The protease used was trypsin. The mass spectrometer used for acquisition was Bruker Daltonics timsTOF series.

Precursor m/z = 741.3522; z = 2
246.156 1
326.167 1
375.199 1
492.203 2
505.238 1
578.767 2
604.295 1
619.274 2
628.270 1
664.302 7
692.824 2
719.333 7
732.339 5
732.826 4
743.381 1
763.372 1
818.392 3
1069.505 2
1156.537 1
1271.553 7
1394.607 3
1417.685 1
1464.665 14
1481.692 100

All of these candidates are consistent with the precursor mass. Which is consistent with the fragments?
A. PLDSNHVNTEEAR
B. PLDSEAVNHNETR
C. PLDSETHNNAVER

Option A: PLDSNHVNTEEAR.

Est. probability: 99%
Ion assignments: y(2) at 246.156, b(3) at 326.167, y(3) at 375.199, y(10)^2 at 578.767, b(6) at 664.302, y(12)^2 at 692.824, y(6) at 719.333, parent-H2O^2 at 732.339, parent-NH3^2 at 732.826, b(7) at 763.372, y(7) at 818.392, y(9) at 1069.505, y(10) at 1156.537, y(11) at 1271.553, parent at 1481.692